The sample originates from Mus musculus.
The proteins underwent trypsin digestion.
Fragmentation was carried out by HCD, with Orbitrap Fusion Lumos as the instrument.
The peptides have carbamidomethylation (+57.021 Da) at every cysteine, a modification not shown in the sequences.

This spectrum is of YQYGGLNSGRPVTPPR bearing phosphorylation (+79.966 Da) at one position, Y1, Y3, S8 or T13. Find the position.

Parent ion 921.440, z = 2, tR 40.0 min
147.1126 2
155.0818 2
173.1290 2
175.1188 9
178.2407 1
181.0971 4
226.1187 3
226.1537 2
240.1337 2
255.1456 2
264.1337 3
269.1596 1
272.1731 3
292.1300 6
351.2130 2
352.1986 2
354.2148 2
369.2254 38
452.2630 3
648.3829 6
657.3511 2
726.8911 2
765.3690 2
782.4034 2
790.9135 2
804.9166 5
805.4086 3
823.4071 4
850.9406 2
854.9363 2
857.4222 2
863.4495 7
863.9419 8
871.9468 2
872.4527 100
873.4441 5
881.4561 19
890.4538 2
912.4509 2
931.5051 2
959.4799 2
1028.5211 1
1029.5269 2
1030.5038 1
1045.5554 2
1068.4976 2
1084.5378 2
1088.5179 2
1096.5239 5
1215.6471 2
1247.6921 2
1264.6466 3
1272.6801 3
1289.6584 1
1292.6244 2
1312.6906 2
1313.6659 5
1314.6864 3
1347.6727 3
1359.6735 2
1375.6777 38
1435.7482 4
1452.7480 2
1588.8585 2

Modification at T13 explains y8 at 959.4799, b10 at 1096.5239 and b12 at 1292.6244; modification at S8 does not. Agreement with y8 at 959.4799, b10 at 1096.5239 and b12 at 1292.6244 is found for T13 but not for Y3. The signal assigned to b2 at 292.1300, y8 at 959.4799 and b10 at 1096.5239 is compatible with T13 and not with Y1. The modified residue is T13: YQYGGLNSGRPVT(+79.97)PPR.

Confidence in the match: 99%
Annotated peaks:
- precursor-H3PO4^2+, 872.4527
- b13-H3PO4, 1375.6777
- y3, 369.2254
- y1, 175.1188
- y6-H3PO4, 648.3829
- b2, 292.1300
- b10, 1096.5239
- y2, 272.1731
- y4-H3PO4, 452.2630
- a2, 264.1337
- a12, 1264.6466
- y3-H2O, 351.2130
- y14-H3PO4^2+, 726.8911
- y3-NH3, 352.1986
- y14-H3PO4, 1452.7480
- y8, 959.4799
- y2-NH3, 255.1456
- precursor-H2O^2+, 912.4509
- y9-H2O isotope, 1029.5269
- b12, 1292.6244
- y15-H3PO4^2+, 790.9135
- y9-H2O, 1028.5211